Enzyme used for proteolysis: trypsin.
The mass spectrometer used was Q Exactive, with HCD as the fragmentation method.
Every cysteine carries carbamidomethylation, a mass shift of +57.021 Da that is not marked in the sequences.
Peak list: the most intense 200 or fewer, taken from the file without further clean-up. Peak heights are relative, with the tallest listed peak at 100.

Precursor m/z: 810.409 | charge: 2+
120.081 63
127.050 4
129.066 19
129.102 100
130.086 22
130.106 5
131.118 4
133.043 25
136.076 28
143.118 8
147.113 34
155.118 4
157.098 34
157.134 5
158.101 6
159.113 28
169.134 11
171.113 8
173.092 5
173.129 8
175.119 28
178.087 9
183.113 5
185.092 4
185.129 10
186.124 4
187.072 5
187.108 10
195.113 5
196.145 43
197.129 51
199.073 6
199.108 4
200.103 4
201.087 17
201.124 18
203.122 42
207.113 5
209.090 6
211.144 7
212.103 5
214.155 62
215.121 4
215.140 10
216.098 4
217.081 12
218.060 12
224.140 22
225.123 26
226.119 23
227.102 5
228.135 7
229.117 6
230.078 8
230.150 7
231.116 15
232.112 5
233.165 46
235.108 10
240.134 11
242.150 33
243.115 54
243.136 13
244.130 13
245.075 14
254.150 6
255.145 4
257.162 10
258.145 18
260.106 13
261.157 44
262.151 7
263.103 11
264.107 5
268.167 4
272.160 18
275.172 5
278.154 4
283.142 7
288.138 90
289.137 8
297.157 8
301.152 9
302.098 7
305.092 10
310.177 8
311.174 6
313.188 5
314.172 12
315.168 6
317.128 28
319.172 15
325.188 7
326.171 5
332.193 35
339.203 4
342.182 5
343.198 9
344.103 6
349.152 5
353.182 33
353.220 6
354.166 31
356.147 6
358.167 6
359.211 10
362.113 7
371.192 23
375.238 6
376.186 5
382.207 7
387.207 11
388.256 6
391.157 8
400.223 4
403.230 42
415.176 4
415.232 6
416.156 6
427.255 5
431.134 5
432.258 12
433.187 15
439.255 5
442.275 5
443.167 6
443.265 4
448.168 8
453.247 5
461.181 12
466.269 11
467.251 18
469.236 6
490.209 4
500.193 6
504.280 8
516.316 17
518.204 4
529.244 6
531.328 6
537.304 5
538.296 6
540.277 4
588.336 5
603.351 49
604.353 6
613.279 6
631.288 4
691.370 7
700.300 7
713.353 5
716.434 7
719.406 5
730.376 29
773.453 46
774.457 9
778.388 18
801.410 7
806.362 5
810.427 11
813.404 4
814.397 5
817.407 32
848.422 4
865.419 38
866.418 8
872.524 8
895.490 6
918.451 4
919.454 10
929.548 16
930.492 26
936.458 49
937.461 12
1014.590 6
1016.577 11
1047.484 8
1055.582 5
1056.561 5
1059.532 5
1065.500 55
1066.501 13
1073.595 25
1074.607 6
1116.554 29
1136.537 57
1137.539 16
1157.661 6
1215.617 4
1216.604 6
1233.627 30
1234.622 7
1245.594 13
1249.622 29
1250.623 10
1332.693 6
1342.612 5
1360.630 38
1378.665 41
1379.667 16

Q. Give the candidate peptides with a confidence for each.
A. QIELAEASSCVLGSR
Conf.: 0.99

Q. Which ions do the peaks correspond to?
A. Imm-C(cam) 133.043; y1 175.119; a2 214.155; b2-H2O 224.140; b2-NH3 225.123; int. LGS-H2O 240.134; b2 242.150; int. LGS 258.145; y2 262.151; int. ELA 314.172; y3 319.172; a3 343.198; b3-H2O 353.182; b3-NH3 354.166; b3 371.192; y4-NH3 415.232; int. IELA 427.255; y4 432.258; b4-H2O 466.269; b4-NH3 467.251; y5 531.328; b5-H2O 537.304; y7 778.388; p-H2O 2+ 801.410; y8 865.419; y8 isotope 866.418; y9-H2O 918.451; y9 936.458; y9 isotope 937.461; y10-H2O 1047.484; y10 1065.500; y10 isotope 1066.501; y11 1136.537; y11 isotope 1137.539; y12 1249.622; y12 isotope 1250.623; y13 1378.665; y13 isotope 1379.667
Probable co-eluting peptide: FIDEGELSPEEISR (2+, m/z 810.89): y3 375.238; b3 376.186; y4 504.280; y6 730.376; y7 817.407; y8 930.492; y9 1059.532; y10 1116.554; y11 1245.594; y12 1360.630